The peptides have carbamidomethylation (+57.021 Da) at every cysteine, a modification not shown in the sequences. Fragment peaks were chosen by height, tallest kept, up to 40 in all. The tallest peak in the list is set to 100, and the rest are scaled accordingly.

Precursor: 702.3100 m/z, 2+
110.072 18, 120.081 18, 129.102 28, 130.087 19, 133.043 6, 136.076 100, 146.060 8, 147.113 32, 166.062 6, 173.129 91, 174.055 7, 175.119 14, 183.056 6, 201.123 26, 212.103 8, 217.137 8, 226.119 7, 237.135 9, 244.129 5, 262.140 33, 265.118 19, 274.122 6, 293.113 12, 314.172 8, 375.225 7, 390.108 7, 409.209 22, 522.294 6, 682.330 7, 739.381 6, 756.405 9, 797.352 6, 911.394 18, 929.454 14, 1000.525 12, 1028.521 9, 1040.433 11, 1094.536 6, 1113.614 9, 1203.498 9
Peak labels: y1 +K at 147.11, y2 +D at 262.14, y3 +F at 409.21, y4 +I at 522.29, y5 +C at 682.33, y6 +D at 797.35, y7 +N at 911.39, y8 +E at 1040.43, y9 +Y at 1203.50, b2 +SL at 201.12, y1-H2O at 129.10, y1-NH3 at 130.09, y2-H2O at 244.13, a2 at 173.13, internal YE-CO at 265.12, internal CI at 274.12, internal YE at 293.11, internal NDC at 390.11, imm(F) at 120.08, imm(C(cam)) at 133.04, imm(Y) at 136.08
Matches:
#1 SLYENDCIFDK | 0.99
Formula: C61H90N14O22S; Monoisotopic mass: 1402.6075 Da; Mass error: -1.4 ppm; Bond coverage: 9 of 10; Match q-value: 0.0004; Cleavage: one end was not made by the enzyme

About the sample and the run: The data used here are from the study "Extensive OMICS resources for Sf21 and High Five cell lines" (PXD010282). Organisms in this study: Spodoptera frugiperda and Trichoplusia ni. Recorded for this sample: strain: Sf21; material: cells; extract: tryptic peptides, high pH reversed-phase prefractionated; method: MaxQuant Andromeda peak list, HCD FTMS. Peptides were generated by digestion with trypsin. Where isotope peaks gave a fragment's charge, it was converted to its singly charged m/z.